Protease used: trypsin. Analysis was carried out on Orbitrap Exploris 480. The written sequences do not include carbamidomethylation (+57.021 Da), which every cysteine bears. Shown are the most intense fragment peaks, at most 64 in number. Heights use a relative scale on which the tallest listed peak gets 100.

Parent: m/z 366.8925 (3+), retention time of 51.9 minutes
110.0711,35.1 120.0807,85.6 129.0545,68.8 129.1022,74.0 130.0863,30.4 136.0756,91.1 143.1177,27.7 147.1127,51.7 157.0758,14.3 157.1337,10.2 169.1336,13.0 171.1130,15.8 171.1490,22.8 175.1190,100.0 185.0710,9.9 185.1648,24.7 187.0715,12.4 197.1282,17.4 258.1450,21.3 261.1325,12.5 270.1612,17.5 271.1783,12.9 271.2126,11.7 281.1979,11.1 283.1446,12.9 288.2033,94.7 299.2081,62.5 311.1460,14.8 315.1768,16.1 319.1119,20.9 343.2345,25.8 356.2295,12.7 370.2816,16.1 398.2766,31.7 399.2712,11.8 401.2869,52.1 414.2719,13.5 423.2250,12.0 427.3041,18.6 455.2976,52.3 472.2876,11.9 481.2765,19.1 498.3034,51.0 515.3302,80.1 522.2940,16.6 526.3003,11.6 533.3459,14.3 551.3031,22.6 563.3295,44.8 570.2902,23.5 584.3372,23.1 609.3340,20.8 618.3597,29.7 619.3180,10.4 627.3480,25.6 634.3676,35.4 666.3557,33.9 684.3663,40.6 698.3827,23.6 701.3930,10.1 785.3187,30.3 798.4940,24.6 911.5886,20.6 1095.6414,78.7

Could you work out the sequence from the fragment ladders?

Precursor (3+) at m/z 366.8925: neutral mass 1097.656 Da.

y ladder, starting at 19.018 for water plus a proton, read from the C-terminus:
y1 175.1190: +156.1012 = R
y2 288.2033: +113.0843 = L/I
y3 401.2869: +113.0836 = L/I
y4 515.3302: +114.0433 = N
y 701.3930: +186.0628 = a gap that could be W, or A + D, or E + G
From: last y ion; to: whole peptide (MH+); difference: 397.27 = a gap, left open

b series from the N-terminal end, starting value H+ (1.007):
b 299.2081: +298.2008 = a gap, left open
b 398.2766: +99.0685 = V
b 455.2976: +57.0210 = G
b 584.3372: +129.0396 = E
b 698.3827: +114.0455 = N
MH+ - H2O - last b ion: 382.27 = a gap, left open

Partial sequence: [298.2008 Da]VGENLLR. L stands for leucine or isoleucine, which have the same mass.

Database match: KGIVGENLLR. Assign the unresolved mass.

298.2008 Da is KGI, whose residues add up to 298.200.
Whole peptide: calculated 1097.656 Da, measured 1097.656.

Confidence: confident
Fragment matches:
ion	m/z
y1	175.1190
y2-NH3	271.1783
a3	271.2126
b3-H2O	281.1979
y2	288.2033
b3	299.2081
a4	370.2816
b4	398.2766
y3	401.2869
a5	427.3041
b5	455.2976
y4-NH3	498.3034
y4	515.3302
b6	584.3372
y5-NH3	627.3480
y6-NH3	684.3663
b7	698.3827
y6	701.3930